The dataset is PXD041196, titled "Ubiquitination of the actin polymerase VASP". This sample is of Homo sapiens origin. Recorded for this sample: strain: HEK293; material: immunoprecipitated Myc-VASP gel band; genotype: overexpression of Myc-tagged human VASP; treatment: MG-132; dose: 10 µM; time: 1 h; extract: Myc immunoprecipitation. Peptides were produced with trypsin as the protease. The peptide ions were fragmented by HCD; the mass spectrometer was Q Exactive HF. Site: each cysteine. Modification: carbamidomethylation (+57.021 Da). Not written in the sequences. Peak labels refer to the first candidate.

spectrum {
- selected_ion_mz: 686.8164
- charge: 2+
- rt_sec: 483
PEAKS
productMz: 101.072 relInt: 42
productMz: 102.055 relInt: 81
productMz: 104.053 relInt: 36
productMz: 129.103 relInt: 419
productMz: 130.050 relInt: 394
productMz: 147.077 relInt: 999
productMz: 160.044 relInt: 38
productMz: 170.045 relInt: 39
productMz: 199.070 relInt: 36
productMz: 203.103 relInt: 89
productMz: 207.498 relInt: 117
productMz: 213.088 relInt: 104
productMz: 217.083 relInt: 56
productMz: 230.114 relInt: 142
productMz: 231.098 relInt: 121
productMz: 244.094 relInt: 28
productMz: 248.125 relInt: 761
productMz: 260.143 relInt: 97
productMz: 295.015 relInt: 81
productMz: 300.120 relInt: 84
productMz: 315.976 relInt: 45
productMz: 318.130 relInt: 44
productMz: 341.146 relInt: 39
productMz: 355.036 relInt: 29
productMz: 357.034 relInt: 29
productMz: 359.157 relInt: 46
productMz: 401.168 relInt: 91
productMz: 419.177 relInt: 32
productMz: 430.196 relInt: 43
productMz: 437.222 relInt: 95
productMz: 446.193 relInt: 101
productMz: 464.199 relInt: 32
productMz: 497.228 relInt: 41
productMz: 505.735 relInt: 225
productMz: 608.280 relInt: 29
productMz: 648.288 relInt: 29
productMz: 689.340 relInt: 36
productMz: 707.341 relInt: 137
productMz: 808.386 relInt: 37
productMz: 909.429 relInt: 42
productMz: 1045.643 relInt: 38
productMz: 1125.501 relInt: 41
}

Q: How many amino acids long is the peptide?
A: Residues: 13.

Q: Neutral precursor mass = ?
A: A neutral mass of 1371.618 Da follows from (m/z − 1.00728) × 2.

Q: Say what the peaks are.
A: y1 +Q at 147.077; y2 +T at 248.125; y4 +SE at 464.199; b2 +MK at 260.143; b7 at 707.341; b8 +T at 808.386; b9 +T at 909.429; b11 +SE at 1125.501; y1-NH3 at 130.050; y2-H2O at 230.114; y2-NH3 at 231.098; y3-H2O at 359.157; y4-H2O at 446.193; y6-H2O at 648.288; int. SE-H2O at 199.070; int. TT at 203.103; int. SE at 217.083; int. TSE-H2O at 300.120; int. TSE at 318.130; int. TTSE at 419.177; Q immonium at 101.072; E immonium at 102.055; M immonium at 104.053

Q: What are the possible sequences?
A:
* MKSSSSVTTSETQ [99%]

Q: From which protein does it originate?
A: Vasodilator-stimulated phosphoprotein (VASP, P50552), residues 320 to 332.